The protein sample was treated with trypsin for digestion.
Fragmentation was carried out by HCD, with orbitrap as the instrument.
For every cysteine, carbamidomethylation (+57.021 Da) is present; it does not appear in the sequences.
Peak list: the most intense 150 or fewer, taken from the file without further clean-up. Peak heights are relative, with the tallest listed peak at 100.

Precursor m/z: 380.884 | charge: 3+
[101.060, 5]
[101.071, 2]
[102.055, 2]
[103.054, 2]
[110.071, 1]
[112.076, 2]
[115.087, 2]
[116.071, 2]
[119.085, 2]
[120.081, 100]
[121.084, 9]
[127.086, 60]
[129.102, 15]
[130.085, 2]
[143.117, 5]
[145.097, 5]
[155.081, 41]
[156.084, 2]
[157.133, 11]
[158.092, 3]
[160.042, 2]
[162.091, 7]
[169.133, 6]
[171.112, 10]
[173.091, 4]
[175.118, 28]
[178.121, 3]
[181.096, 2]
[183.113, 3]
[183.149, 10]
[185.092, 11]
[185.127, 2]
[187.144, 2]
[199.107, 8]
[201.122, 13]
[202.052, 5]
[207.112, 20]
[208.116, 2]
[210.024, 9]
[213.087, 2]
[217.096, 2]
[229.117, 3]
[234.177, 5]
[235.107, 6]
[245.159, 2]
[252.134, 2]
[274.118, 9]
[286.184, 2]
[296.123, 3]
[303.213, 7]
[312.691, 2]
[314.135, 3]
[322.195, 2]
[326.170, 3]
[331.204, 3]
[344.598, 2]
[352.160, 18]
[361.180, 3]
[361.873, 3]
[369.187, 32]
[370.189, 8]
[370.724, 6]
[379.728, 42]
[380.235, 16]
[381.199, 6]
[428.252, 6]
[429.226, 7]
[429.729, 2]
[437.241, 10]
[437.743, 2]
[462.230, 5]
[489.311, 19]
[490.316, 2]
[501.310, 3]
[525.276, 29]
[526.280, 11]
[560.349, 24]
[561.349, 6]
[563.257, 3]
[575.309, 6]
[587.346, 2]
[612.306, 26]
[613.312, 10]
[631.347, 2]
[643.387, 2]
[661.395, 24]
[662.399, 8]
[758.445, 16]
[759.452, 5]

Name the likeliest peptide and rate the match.
GPIDPTASVKR
Est. probability: 99%

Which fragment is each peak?
a2: 127.09
b2: 155.08
y1: 175.12
y5: 560.35
y6: 661.40
y4: 489.31
y7: 758.45
y8^2+: 437.24
y6 13C: 662.40
y2: 303.21
y5 13C: 561.35
y7-18^2+: 370.72
y7 13C: 759.45
b5-18: 462.23
y1-17: 158.09
int. PID: 326.17
y10^3+: 361.87
int. DPT: 314.14
int. DPT-18: 296.12
y6^2+: 331.20
y8^2+ 13C: 437.74
b2 13C: 156.08
y6-18: 643.39
y4^2+: 245.16
y4 13C: 490.32
y2-17: 286.18
y6-18^2+: 322.20